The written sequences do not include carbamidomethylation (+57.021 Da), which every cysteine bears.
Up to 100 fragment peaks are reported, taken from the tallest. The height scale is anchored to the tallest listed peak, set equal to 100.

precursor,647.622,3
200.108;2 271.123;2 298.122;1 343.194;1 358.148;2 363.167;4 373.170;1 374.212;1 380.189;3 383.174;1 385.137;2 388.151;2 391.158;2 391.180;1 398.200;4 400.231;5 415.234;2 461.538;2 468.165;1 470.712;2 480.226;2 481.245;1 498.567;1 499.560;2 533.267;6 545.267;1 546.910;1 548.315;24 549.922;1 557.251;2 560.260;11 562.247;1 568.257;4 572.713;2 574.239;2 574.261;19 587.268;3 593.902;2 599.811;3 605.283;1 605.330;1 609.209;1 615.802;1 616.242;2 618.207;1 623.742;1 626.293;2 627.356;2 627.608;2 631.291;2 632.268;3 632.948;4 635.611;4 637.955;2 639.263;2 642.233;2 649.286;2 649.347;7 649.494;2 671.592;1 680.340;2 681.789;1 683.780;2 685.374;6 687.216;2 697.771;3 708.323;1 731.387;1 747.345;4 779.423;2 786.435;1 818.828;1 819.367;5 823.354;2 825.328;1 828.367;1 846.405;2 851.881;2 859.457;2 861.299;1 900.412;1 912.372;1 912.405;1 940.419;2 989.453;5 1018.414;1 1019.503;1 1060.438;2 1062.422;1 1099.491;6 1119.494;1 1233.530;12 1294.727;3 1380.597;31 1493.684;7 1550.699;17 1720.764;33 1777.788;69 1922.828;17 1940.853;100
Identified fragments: 548.315 -> y4 | 685.374 -> y5 +H | 343.194 -> y5(2+) | 989.453 -> y8 +GSC | 1233.530 -> y10 +DE | 1380.597 -> y11 +F | 1493.684 -> y12 +L | 747.345 -> y12(2+) | 1550.699 -> y13 +G | 819.367 -> y14(2+) +S | 1720.764 -> y15 +T[Dehydrated] | 574.261 -> y15(3+) | 1777.788 -> y16 +G | 391.158 -> b4 | 708.323 -> b7 +GLF | 823.354 -> b8 +D | 828.367 -> y6-NH3 | 681.789 -> y11-H2O(2+) | 851.881 -> y15-H2O(2+) | 363.167 -> a4 | 680.340 -> a7 | 1940.853 -> precursor
Sequence: YGT[Dehydrated]SGLFDEGSCHPYLR
Match probability: 0.85
Modified residues: dehydration on T3; Chemical formula: C86H121N23O27S; Share of listed intensity explained: 66%; Bond coverage: 11 of 16; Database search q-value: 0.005; Protein: Glutamine amidotransferase class-II (Amuc_0458, B2UNI4); Observed mass: 1939.844 Da; Order taken from the database: G10-C12, P14-R17

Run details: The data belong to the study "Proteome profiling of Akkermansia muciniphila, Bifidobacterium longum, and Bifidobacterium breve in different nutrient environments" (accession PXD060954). Taxonomy: Akkermansia muciniphila ATCC BAA-835. Recorded for this sample: strain: ATCC BAA-835; treatment: monoculture; medium: BHI base medium; material: cell pellet; time: 24 h. Proteolytic enzyme: trypsin. For these measurements the instrument was timsTOF Pro.